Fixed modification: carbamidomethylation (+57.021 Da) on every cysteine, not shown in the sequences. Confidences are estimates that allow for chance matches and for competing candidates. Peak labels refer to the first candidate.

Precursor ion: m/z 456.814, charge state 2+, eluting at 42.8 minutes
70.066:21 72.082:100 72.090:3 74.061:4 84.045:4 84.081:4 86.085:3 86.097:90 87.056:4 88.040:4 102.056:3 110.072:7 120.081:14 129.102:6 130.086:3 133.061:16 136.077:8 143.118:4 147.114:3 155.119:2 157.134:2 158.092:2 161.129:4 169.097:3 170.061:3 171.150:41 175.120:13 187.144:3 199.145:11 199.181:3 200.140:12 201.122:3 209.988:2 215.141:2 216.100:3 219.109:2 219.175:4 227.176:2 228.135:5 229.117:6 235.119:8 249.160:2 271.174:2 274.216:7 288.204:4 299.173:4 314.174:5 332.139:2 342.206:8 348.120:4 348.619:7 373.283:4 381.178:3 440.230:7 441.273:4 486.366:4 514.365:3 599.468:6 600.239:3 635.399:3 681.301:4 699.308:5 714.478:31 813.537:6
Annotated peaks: nothing assigned
Top hit: unknown

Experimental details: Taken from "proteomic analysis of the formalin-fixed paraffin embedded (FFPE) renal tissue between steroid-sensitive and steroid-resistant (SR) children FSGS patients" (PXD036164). The material is from Homo sapiens. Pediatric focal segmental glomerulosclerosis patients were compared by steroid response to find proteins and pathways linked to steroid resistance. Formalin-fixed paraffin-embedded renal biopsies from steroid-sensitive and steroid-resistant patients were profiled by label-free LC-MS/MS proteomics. Sample details: material: kidney biopsy, formalin-fixed paraffin-embedded; clinical group: focal segmental glomerulosclerosis (children). Protein digestion was performed with trypsin. MS instrument: Q Exactive HF | fragmentation: HCD.